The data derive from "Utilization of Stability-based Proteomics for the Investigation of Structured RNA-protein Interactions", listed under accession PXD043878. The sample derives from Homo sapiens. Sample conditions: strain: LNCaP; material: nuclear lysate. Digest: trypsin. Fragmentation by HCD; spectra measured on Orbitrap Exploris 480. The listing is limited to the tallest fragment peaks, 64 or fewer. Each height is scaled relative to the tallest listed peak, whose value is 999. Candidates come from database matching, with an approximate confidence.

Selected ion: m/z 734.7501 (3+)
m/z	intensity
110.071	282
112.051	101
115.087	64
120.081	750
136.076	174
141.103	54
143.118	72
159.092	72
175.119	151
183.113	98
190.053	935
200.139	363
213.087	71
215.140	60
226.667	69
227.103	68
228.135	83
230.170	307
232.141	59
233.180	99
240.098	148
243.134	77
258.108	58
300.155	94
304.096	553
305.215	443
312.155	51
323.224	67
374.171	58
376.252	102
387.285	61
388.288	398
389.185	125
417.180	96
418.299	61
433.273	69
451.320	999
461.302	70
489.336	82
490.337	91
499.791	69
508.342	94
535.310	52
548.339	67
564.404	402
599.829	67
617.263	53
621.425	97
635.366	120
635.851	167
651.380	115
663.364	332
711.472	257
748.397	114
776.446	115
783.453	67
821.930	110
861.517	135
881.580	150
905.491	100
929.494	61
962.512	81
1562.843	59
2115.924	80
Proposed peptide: [Acetyl]-M[Oxidation]NIDDK[TMTpro]LEGLFLK[TMTpro]
Conf.: 99%
Alternative assignments: nothing close
Molecular formula: C87[13C]14H166N18[15N]4O29S; Monoisotopic mass: 2201.2263 Da; Matched intensity: 57%; From protein: Zinc finger protein 148 (ZNF148, Q9UQR1); Residues: 1-13; Organism: Homo sapiens; Neutral mass: 2201.228 Da; Residues the ladder does not order: D4-E8, G9-L10
Fragment annotation:
110.071	282	?
112.051	101	?
115.087	64	?
120.081	750	imm. F
136.076	174	?
141.103	54	?
143.118	72	?
159.092	72	?
175.119	151	?
183.113	98	?
190.053	935	b1
200.139	363	internal NI-CO
213.087	71	?
215.140	60	internal LE-CO
226.667	69	?
227.103	68	?
228.135	83	internal NI
230.170	307	?
232.141	59	?
233.180	99	?
240.098	148	b2-CH4SO
243.134	77	internal LE
258.108	58	?
300.155	94	internal LEG
304.096	553	b2
305.215	443	tag ion
312.155	51	?
323.224	67	?
374.171	58	?
376.252	102	?
387.285	61	?
388.288	398	?
389.185	125	a3
417.180	96	b3
418.299	61	?
433.273	69	?
451.320	999	y1
461.302	70	?
489.336	82	?
490.337	91	?
499.791	69	?
508.342	94	?
535.310	52	?
548.339	67	internal DK[TMTpro]
564.404	402	y2
599.829	67	?
617.263	53	?
621.425	97	?
635.366	120	?
635.851	167	?
651.380	115	?
663.364	332	internal DDK[TMTpro]
711.472	257	y3
748.397	114	?
776.446	115	internal IDDK[TMTpro]
783.453	67	?
821.930	110	?
861.517	135	?
881.580	150	y5
905.491	100	?
929.494	61	?
962.512	81	?
1562.843	59	?
2115.924	80	?